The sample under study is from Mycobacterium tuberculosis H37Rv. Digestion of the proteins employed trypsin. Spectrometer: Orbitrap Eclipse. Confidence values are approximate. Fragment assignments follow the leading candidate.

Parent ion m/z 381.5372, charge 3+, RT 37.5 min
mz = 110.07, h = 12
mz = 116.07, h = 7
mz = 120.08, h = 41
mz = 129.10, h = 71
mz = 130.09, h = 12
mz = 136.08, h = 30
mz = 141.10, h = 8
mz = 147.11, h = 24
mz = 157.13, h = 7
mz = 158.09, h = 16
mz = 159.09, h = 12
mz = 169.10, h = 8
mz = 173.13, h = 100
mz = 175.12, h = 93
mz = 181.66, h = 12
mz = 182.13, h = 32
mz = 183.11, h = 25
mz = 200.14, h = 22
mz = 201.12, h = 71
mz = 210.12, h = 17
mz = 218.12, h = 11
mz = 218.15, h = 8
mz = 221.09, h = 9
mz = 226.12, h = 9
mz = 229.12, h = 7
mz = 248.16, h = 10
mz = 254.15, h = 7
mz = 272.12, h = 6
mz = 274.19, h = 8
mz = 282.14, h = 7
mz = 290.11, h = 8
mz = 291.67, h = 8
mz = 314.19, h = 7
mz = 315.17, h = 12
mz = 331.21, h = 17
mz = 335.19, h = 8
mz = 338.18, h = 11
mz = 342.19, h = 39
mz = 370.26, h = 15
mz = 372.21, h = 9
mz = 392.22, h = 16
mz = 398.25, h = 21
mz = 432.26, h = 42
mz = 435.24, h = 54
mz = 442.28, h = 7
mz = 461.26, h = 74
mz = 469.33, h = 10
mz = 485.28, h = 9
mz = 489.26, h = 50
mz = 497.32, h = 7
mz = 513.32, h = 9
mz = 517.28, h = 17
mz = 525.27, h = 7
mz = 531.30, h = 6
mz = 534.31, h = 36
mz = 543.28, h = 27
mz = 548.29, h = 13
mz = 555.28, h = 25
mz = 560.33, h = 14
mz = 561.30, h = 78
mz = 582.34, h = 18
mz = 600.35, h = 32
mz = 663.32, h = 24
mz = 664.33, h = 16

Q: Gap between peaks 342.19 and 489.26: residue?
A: Spacing 147.07 -> phenylalanine (F), residue mass 147.07.

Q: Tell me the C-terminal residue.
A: Lysine, i.e. K.

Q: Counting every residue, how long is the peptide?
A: It contains 10 residues.

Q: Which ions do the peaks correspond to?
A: 116.07 (y2-NH3++); 120.08 (imm. F); 129.10 (y1-H2O); 130.09 (y1-NH3); 136.08 (imm. Y); 147.11 (y1); 248.16 (y2); 314.19 (a3); 335.19 (y3); 342.19 (b3); 392.22 (y4); 461.26 (a4); 489.26 (b4); 555.28 (y5)

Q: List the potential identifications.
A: RANFVYGSTK
Estimated probability: 99%

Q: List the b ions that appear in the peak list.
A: b3 and b4.

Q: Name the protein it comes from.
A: Decaprenylphosphoryl-2-keto-beta-D-erythro-pentose reductase (dprE2, P9WGS9), residues 155 to 164.

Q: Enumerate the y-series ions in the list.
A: y1, y2, y3, y4 and y5.

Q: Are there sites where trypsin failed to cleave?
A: Yes, 1: after R1.